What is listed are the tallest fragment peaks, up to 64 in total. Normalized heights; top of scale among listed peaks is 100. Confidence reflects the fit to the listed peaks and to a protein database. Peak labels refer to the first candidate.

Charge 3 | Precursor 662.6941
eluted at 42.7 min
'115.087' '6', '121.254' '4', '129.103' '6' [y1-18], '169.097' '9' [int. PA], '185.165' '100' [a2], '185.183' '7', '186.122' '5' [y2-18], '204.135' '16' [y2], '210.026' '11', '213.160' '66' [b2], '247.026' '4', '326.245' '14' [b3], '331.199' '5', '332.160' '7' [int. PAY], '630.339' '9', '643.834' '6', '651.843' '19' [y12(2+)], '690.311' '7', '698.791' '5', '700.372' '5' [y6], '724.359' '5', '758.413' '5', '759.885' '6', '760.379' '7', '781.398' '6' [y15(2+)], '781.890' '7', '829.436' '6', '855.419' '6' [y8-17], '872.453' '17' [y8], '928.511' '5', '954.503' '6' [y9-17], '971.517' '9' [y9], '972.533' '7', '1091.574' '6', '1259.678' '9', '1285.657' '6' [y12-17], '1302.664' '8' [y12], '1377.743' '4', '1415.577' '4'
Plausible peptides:
* LVLVDGSPAYVATHTTR(cit)GK, 0.40
* none of these, 0.60
Observed mass: 1985.060 Da

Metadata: enzyme=trypsin. The peptide ions were fragmented by HCD; the mass spectrometer was Q Exactive.